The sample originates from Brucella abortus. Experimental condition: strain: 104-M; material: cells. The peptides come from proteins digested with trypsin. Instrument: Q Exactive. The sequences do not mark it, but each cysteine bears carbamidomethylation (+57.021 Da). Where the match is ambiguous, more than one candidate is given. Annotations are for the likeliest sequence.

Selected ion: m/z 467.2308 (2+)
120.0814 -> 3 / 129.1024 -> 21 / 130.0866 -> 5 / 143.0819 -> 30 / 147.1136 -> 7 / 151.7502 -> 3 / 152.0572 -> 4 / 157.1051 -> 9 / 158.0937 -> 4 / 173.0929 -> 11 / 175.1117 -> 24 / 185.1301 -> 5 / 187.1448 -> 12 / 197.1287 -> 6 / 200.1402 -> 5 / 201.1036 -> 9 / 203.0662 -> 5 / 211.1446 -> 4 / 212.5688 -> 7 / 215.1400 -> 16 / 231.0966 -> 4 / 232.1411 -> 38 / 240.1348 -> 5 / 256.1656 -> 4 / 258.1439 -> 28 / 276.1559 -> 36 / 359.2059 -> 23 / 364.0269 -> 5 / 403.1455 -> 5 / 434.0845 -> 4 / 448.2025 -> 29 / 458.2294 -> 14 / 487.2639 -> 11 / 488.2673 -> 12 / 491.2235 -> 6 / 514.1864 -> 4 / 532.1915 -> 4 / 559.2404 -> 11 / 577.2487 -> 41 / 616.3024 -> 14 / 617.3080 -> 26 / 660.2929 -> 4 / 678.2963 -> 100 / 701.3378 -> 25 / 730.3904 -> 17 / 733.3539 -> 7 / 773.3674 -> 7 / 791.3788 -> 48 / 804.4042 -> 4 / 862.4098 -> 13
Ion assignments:
129.1024,y1-H2O+
130.0866,y1-NH3+
143.0819,b2+
147.1136,y1+
185.1301,int. AL
187.1448,int. LT-CO
197.1287,int. LT-H2O
215.1400,int. LT
231.0966,int. TE
256.1656,b3+
258.1439,y2-H2O+
276.1559,y2+
403.1455,int. TEGD
448.2025,y4+
458.2294,precursor-H2O++
559.2404,y5-H2O+
577.2487,y5+
660.2929,y6-H2O+
678.2963,y6+
773.3674,y7-H2O+
791.3788,y7+
862.4098,y8+
Leading candidate: AALTEGDEK
Match confidence: confident
PTMs: none | Chemical formula: C38H64N10O17 | Precursor mass error: +2.1 ppm | Intensity explained: 60% | Backbone bonds with an ion: 7 of 8 | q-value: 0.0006 | From protein: Hypothetical lipoprotein (BruAb1_1361, Q57CE2) | Position in protein: 219-227 | Observed mass: 932.447 Da | Order not fixed by the main ion series: G6-D7